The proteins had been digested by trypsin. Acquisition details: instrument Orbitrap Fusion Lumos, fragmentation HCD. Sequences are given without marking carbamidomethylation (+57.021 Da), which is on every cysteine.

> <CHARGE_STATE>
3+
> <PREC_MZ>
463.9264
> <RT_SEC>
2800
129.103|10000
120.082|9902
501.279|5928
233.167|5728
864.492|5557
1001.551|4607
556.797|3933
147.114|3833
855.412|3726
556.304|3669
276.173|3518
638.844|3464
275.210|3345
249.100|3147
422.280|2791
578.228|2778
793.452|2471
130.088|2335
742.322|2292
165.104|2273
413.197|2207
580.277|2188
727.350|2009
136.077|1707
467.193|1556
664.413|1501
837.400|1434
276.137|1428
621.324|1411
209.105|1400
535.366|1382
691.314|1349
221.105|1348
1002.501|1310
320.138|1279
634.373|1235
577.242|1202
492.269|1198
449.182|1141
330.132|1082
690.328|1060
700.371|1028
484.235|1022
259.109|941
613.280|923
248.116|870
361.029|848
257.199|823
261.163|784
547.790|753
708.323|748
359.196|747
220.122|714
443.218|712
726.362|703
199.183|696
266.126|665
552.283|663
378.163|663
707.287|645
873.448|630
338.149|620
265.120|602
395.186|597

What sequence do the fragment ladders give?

A neutral mass of 1388.757 Da follows from the precursor at m/z 463.9264 with charge 3+.

y series, reading in from the C-terminus, initial value water plus a proton (19.018):
y1 147.114: +128.096 = K
y2 275.210: +128.096 = K
y3 422.280: +147.070 = F
y4 535.366: +113.086 = L/I
y5 664.413: +129.047 = E
y6 793.452: +129.039 = E
y7 864.492: +71.040 = A
y8 1001.551: +137.059 = H
Gap between the last y ion and the whole peptide (MH+): 388.21 = a stretch that the mass alone does not identify

The b ladder begins at 1.007 (a proton) and is read from the N-terminus:
b2 261.163: +260.156 = possibly F + L/I (order not shown)
b ion 726.362: +465.199 = a stretch that the mass alone does not identify
b ion 855.412: +129.050 = E

b 261.163 plus y 1001.551 differs from the neutral mass plus two protons by 128.06 = Q

Result: [260.156]QHAEELFKK, incomplete where a mass is shown. Read L as L or I.

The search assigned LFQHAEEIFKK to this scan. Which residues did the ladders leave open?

Gap 260.156 -> LF (260.152)
Its calculated mass is 1388.745 Da, and the precursor gives 1388.757.

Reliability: 99%
Ions assigned: imm(F) (120.08); y1-H2O (129.10); y1-NH3 (130.09); y1 (147.11); internal HA (209.11); a2 (233.17); y2-H2O (257.20); b2 (261.16); internal QH (266.13); y2 (275.21); internal FQ (276.14); internal FK (276.17); internal HAE-H2O (320.14); internal AEE (330.13); internal HAE (338.15); internal FQH (413.20); y3 (422.28); internal AEEI (443.22); internal HAEE (467.19); internal FQHA (484.24); y8-H2O(2+) (492.27); y8(2+) (501.28); y4 (535.37); y9-H2O(2+) (556.30); y9-NH3(2+) (556.80); y10(2+) (638.84); y5 (664.41); b6 (726.36); y6 (793.45); b7-H2O (837.40); b7 (855.41); y7 (864.49); y8 (1001.55)